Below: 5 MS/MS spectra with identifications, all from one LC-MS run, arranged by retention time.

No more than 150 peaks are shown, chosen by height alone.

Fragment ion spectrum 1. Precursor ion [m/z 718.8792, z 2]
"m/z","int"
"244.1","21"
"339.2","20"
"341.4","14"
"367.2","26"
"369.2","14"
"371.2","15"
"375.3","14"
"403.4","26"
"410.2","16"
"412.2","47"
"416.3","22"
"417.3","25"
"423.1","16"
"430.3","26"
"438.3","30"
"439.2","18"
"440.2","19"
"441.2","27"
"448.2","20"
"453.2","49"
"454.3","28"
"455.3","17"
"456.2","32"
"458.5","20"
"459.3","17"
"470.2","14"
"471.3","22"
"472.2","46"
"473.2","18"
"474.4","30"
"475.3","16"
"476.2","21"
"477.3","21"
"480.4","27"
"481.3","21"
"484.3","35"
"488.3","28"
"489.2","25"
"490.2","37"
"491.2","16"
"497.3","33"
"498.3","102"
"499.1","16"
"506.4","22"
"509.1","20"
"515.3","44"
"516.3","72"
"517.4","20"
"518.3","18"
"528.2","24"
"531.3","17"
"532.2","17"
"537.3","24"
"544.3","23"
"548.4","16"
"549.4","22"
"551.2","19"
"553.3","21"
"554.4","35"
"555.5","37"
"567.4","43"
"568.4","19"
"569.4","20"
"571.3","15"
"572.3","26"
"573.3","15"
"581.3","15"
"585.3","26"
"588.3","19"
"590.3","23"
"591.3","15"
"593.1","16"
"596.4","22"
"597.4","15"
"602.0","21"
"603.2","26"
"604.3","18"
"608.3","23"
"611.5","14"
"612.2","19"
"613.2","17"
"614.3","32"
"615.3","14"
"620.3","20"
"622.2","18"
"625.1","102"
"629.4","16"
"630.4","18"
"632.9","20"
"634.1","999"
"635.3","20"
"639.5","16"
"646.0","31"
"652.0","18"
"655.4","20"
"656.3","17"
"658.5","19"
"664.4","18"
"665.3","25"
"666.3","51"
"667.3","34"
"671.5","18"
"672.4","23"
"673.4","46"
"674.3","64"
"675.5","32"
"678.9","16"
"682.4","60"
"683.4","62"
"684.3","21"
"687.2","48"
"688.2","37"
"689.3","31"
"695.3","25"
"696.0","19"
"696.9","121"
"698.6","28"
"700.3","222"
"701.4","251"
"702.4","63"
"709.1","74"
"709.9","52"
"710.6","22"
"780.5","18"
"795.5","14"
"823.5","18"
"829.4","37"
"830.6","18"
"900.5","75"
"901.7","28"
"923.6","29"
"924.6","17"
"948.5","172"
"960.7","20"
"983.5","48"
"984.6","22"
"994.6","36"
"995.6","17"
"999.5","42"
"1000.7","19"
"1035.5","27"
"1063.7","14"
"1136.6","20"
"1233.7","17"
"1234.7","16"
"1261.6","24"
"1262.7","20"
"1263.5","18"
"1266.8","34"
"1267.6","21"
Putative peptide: AVPGLVASQHSGEGK
Posterior probability: 0.99
Monoisotopic mass: 1435.7419 Da | Explained intensity: 25% | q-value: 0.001 | Precursor neutral mass: 1435.744 Da
Ion assignments: y6 614.3, y8 829.4, y9 900.5, y10 999.5, y13++ 634.1, b5 438.3, b6 537.3, b7 608.3, b8 695.3, y13-H2O++ 625.1, b7-H2O 590.3, y6 iso1 615.3, y8 iso1 830.6

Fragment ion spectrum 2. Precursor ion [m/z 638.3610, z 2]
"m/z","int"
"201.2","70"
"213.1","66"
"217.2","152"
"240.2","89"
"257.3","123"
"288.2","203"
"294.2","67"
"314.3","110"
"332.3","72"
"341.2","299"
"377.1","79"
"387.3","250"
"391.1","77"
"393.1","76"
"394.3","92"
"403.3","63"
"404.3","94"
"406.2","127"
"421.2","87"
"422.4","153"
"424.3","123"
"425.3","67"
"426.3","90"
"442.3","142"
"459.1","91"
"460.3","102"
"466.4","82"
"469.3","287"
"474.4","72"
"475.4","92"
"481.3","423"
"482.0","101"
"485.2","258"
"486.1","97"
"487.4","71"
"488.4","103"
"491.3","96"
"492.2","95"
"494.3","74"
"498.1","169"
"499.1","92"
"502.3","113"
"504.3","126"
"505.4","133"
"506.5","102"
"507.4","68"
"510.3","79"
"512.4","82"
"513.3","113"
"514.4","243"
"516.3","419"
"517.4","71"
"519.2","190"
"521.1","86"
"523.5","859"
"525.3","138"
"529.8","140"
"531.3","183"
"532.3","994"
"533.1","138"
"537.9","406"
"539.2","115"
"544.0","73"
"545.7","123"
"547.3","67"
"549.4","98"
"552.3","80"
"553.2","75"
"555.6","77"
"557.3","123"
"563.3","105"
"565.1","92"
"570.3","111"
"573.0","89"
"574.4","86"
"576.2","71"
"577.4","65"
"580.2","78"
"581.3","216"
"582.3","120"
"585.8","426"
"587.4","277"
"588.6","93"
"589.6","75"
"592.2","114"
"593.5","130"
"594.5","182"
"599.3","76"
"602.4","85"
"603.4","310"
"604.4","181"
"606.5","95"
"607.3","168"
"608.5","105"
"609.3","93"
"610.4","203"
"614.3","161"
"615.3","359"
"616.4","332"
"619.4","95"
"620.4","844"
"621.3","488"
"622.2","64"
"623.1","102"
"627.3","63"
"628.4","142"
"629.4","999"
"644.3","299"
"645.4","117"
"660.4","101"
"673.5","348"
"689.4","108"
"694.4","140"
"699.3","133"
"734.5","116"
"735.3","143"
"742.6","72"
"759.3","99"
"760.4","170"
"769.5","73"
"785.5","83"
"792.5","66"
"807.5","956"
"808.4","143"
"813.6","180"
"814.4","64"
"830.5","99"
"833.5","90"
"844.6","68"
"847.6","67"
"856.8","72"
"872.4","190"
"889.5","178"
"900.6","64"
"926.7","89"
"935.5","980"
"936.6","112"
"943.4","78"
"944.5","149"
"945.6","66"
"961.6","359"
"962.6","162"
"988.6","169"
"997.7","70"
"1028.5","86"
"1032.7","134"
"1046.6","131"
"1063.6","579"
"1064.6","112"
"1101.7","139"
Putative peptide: VIQQYGAEVLR
Posterior probability: 0.99
Monoisotopic mass: 1274.6983 Da | Explained intensity: 35% | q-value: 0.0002 | Precursor neutral mass: 1274.707 Da
Ion assignments: y2 288.2, y3 387.3, y4 516.3, y5 587.4, y5++ 294.2, y6 644.3, y7 807.5, y8 935.5, y9 1063.6, y9++ 532.3, b2 213.1, b3 341.2, b4 469.3, b6 689.4, b7 760.4, b8 889.5, b9 988.6, b10 1101.7, y6-NH3 627.3, y9-NH3 1046.6, b5-H2O 614.3, b5-NH3 615.3, b8-NH3 872.4, p-H2O++ 629.4, y4 iso1 517.4, y6 iso1 645.4, y7 iso1 808.4, y8 iso1 936.6, y9 iso1 1064.6

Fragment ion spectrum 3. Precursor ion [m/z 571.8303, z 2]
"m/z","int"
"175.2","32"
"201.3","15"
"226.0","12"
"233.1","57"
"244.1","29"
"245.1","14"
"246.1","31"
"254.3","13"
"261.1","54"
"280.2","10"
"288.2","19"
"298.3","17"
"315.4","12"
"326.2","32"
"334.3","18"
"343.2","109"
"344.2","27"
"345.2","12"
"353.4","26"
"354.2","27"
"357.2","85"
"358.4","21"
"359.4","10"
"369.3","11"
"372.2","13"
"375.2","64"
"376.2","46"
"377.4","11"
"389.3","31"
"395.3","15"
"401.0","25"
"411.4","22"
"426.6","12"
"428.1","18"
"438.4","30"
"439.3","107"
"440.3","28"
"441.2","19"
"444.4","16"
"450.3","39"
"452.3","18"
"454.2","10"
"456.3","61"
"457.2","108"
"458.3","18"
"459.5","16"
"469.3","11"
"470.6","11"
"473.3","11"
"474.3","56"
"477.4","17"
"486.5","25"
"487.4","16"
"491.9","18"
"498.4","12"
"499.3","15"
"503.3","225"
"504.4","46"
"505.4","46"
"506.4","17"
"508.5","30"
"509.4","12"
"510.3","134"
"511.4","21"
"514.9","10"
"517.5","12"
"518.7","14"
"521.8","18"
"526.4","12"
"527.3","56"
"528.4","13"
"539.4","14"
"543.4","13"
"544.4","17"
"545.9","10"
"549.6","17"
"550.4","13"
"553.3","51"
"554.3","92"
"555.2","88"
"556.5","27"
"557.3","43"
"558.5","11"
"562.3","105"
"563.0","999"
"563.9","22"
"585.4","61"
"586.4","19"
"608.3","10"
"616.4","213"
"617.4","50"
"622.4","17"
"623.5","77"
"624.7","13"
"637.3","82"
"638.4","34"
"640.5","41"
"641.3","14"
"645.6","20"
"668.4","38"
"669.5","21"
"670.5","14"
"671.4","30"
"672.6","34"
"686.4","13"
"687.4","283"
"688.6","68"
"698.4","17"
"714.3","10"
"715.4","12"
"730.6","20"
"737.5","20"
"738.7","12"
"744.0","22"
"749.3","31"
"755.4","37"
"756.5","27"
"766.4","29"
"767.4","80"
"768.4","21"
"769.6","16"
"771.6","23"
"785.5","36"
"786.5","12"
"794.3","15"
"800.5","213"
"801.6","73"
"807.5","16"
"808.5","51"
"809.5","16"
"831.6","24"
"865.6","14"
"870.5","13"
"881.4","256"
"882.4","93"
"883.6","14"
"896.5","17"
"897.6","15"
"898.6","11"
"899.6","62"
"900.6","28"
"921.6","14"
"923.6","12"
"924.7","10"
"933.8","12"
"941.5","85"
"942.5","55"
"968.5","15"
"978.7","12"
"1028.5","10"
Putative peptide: QDVLAINTIR
Posterior probability: 0.99
Monoisotopic mass: 1141.6455 Da | Explained intensity: 46% | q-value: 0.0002 | Precursor neutral mass: 1141.646 Da
Ion assignments: y1 175.2, y3 389.3, y4 503.3, y5 616.4, y6 687.4, y7 800.5, y8 899.6, b2 244.1, b3 343.2, b4 456.3, b5 527.3, b6 640.5, b3-NH3 326.2, b4-NH3 439.3, b5-NH3 510.3, b7-NH3 737.5, p-H2O++ 563.0, b4-NH3 iso1 440.3, y4 iso1 504.4, b5-NH3 iso1 511.4, b5 iso1 528.4, y5 iso1 617.4, b6 iso1 641.3, y6 iso1 688.6, b7-NH3 iso1 738.7, y7 iso1 801.6, y8 iso1 900.6

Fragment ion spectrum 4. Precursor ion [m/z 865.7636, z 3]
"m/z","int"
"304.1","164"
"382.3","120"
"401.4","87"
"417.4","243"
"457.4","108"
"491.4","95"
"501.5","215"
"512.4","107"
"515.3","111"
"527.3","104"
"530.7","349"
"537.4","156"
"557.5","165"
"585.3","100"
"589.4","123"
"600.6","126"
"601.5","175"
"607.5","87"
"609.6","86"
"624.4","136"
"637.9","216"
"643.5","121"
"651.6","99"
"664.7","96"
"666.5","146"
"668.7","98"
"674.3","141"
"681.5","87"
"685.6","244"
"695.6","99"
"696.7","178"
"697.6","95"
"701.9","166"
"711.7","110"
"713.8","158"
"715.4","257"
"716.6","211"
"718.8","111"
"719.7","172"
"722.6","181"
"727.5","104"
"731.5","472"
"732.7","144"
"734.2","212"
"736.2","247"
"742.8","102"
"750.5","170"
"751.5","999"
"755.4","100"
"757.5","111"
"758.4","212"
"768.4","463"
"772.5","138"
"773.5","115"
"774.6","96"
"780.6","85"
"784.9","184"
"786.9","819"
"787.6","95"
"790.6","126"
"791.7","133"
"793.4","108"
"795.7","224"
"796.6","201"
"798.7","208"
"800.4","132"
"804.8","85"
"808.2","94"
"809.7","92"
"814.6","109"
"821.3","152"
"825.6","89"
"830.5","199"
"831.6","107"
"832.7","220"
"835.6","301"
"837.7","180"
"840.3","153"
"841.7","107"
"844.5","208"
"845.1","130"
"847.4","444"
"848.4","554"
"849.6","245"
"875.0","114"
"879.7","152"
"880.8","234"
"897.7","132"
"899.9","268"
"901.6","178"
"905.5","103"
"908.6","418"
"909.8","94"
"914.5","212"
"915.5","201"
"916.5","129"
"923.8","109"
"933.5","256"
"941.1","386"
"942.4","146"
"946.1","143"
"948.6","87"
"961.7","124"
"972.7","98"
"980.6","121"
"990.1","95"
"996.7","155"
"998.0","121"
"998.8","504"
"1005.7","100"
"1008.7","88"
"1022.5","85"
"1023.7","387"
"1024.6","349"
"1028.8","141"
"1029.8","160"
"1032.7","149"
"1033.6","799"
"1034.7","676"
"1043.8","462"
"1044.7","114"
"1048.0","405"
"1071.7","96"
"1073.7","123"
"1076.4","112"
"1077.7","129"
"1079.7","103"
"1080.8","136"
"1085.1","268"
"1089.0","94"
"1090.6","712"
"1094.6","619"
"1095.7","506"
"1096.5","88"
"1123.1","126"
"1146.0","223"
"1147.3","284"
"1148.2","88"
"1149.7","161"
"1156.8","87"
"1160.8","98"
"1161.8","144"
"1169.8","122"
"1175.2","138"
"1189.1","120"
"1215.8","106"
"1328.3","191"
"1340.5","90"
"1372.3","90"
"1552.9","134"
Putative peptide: LGQQPLSALDAPDDMEQANALIER
Posterior probability: 0.99
Monoisotopic mass: 2594.2646 Da | Explained intensity: 26% | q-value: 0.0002 | Precursor neutral mass: 2594.269 Da
Ion assignments: y3 417.4, y4 530.7, y5 601.5, y6 715.4, y8 914.5, y9 1043.8, y13++ 751.5, y14++ 786.9, y15++ 844.5, y20++ 1085.1, b9 908.6, b10 1023.7, b11 1094.6, b14++ 711.7, b15 1552.9, b16++ 841.7, b17++ 905.5, b18++ 941.1, b20++ 1033.6, y9 iso1 1044.7, b11 iso1 1095.7

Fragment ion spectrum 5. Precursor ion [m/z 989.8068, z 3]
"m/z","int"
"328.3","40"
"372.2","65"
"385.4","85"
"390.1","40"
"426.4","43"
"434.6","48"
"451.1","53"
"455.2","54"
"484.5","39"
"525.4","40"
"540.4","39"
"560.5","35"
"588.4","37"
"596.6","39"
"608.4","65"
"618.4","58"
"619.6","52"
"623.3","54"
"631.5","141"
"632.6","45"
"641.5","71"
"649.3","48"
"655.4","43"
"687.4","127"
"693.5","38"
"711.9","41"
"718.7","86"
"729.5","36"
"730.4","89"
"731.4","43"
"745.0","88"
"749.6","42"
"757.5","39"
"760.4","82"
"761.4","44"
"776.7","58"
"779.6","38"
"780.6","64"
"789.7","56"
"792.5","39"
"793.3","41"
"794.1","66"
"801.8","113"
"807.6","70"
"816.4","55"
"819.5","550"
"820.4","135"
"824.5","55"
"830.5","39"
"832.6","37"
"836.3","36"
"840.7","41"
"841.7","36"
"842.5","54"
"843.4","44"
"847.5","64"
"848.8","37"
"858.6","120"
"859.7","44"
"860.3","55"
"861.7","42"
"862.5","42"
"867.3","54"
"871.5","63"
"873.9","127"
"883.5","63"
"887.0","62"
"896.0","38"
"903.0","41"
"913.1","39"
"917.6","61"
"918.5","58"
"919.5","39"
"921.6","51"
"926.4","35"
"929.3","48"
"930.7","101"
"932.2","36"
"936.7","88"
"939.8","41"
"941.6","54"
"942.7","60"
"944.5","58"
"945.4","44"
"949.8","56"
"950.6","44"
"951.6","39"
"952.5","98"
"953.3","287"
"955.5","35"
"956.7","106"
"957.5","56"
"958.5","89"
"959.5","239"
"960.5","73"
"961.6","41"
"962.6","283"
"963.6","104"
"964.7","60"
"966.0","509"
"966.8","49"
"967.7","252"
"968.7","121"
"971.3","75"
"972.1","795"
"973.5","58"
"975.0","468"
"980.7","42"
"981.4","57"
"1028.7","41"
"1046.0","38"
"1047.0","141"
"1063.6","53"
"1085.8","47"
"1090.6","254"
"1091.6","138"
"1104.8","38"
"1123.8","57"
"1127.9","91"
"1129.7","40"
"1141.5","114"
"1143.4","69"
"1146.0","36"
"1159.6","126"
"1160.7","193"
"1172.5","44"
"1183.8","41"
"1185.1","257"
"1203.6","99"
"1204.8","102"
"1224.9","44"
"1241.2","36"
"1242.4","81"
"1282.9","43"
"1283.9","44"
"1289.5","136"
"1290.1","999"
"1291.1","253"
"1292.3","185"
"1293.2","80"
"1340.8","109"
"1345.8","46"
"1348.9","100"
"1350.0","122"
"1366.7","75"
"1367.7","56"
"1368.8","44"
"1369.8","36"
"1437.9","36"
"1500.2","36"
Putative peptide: GSSGTPINYWGSHWAYLQDESFVLPR
Posterior probability: 0.99
Monoisotopic mass: 2966.3988 Da | Explained intensity: 22% | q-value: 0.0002 | Precursor neutral mass: 2966.399 Da
Ion assignments: y3 385.4, y4 484.5, y5 631.5, y6 718.7, y7 847.5, y8 962.6, y9 1090.6, y10 1203.6, y12 1437.9, y16++ 953.3, y18++ 1127.9, y21++ 1290.1, b10 1063.6, b15++ 801.8, b24++ 1348.9, b17-H2O++ 930.7, y5 iso1 632.6, y8 iso1 963.6, y9 iso1 1091.6

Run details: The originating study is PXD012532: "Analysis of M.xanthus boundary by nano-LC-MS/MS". In terms of species, the sample is from Myxococcus xanthus DK 1622. Proteomics of Myxococcus xanthus colony boundaries formed between wild-type DK1622 and the incompatible immunity mutant ΔMXAN_0049 on agar plates. Cells from the boundary zone are compared with cells from non-boundary interaction zones (DK1622 against DK1622 and ΔMXAN_0049 against ΔMXAN_0049), with three biological replicates each. Colony cells at interaction zone scraped from CTT agar, sonicated in PBS, reduced/alkylated, filter desalted, trypsin in-solution digest, ZipTip C18; nano-LC C18 (Reprosil) 120 min gradient, LTQ Orbitrap Velos Pro, DDA top10 CID. Experimental condition: strain: DK1622; material: colony cells from interaction zone; medium: CTT agar (1.5%); pairing: wild type with wild type (non-boundary); genotype: wild type. The digestion used trypsin. Instrument: LTQ Orbitrap Velos (fragmentation by CID). Fragment tolerance: 0.5 m/z.